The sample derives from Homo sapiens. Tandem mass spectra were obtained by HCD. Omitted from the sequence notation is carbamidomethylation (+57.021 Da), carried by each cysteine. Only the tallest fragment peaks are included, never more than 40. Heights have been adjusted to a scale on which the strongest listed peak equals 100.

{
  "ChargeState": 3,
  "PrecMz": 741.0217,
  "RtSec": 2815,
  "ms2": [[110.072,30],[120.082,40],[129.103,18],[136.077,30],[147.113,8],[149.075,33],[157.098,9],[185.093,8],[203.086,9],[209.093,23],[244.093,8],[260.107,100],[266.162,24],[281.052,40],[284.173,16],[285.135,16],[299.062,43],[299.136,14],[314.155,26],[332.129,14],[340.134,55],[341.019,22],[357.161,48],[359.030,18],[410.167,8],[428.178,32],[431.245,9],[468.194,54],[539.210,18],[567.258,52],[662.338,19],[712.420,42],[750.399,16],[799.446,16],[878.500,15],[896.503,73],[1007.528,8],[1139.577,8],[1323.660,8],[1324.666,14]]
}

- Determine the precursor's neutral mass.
  The calculation (m/z − 1.00728) × 3 returns 2220.043 Da.

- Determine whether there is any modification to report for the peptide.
  Affirmative: cyclisation to pyroglutamate on the N-terminus.

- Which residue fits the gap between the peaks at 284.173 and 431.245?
  The step is 147.072; phenylalanine (F) has residue mass 147.068 and matches it.

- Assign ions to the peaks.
  imm H (110.072) | imm F (120.082) | y(1)-H2O (129.103) | y(1) (147.113) | int PS-CO (157.098) | int PS (185.093) | int MA (203.086) | b(2) (209.093) | int NE (244.093) | int MQ (260.107) | y(2)-H2O (266.162) | y(2) (284.173) | int FH (285.135) | int PSN (299.136) | int MAE (332.129) | b(3) (340.134) | int PMQ (357.161) | int EPSN (428.178) | y(3) (431.245) | b(4) (468.194) | b(5) (567.258) | y(12)^2 (662.338) | y(6) (712.420) | y(7) (799.446) | y(8)-H2O (878.500) | y(8) (896.503) | y(9)-H2O (1007.528) | y(10) (1139.577) | y(12) (1323.660)

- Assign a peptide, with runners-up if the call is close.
  [Gln->pyro-Glu]-QPMQVMAEPSNEPSPALFHK
Assignment confidence: 99%

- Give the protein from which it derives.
  Histone-lysine N-methyltransferase SMYD1 (SMYD1, Q8NB12), residues 469 to 488.

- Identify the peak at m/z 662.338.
  m/z 662.338 = y(12)^2; the last 12 residues (PSNEPSPALFHK), charge 2+.